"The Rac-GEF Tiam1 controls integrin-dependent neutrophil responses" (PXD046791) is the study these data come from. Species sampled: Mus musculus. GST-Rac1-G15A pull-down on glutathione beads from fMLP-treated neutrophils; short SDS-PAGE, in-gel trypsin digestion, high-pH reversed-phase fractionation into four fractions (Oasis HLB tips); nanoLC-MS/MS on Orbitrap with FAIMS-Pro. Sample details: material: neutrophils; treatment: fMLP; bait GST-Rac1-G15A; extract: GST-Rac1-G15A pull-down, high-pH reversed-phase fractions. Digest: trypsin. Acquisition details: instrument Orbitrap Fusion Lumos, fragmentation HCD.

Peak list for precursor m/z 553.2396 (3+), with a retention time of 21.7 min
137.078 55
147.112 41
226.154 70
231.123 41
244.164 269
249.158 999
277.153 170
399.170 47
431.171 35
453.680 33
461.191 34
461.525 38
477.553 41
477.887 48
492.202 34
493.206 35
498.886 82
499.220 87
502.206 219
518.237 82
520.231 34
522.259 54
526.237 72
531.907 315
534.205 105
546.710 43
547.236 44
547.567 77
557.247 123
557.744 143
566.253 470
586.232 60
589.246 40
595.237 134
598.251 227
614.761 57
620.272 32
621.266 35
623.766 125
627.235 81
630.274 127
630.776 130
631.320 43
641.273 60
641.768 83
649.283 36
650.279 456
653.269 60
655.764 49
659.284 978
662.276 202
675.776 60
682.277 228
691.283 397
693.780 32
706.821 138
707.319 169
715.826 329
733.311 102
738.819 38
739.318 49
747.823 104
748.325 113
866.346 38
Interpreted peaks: no assignments
Top hit: none found
Neutral mass: 1656.697 Da